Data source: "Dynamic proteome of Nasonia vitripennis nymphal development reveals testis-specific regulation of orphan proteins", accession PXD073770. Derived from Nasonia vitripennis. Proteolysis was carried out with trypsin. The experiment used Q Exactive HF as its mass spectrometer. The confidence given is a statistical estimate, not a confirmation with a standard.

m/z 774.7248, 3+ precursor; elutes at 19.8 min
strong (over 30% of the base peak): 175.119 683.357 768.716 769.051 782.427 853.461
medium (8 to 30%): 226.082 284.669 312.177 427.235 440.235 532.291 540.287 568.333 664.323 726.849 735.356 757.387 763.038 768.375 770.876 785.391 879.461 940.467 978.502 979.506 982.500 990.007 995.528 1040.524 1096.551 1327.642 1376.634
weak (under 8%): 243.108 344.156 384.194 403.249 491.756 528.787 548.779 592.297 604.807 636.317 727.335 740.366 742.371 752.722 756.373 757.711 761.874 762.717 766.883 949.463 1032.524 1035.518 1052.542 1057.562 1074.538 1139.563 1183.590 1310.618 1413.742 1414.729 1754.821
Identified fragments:
m/z 175.119: y1 +R
m/z 312.177: y2 +H
m/z 440.235: y3 +Q
m/z 568.333: y4 +K
m/z 284.669: y4(2+)
m/z 683.357: y5 +D
m/z 782.427: y6 +V
m/z 853.461: y7 +A
m/z 427.235: y7(2+)
m/z 982.500: y8 +E
m/z 491.756: y8(2+)
m/z 1096.551: y9 +N
m/z 548.779: y9(2+)
m/z 1183.590: y10 +S
m/z 592.297: y10(2+)
m/z 1327.642: y12 +GS
m/z 664.323: y12(2+)
m/z 940.467: y17(2+)
m/z 990.007: y18(2+) +V
m/z 1040.524: y19(2+) +T
m/z 243.108: b2 +QN
m/z 344.156: b3 +T
m/z 785.391: b7
m/z 995.528: b9 +PI
m/z 1052.542: b10 +G
m/z 1139.563: b11 +S
m/z 735.356: b14(2+) +SNE
m/z 770.876: b15(2+) +A
m/z 1754.821: b17 +VD
m/z 1074.538: b20(2+) +KQH
m/z 1310.618: y12-17
m/z 226.082: b2-17
m/z 768.375: b7-17
m/z 384.194: b7-18(2+)
m/z 978.502: b9-17
m/z 1035.518: b10-17
m/z 604.807: b12-18(2+)
m/z 726.849: b14-17(2+)
m/z 761.874: b15-18(2+)
m/z 768.716: precursor-18(3+)
m/z 769.051: precursor-17(3+)
Hits:
#1 QNTVARDPIGSSNEAVDKQHR: very strong
Modified residues: none
Protein: Transient receptor ion channel domain-containing protein (100121718, A0A7M7IXE4)
Location: 866-886
Taxon: Nasonia vitripennis
Observed mass: 2321.153 Da
Stretches of unproven order: Q1-N2, A5-D7, P8-I9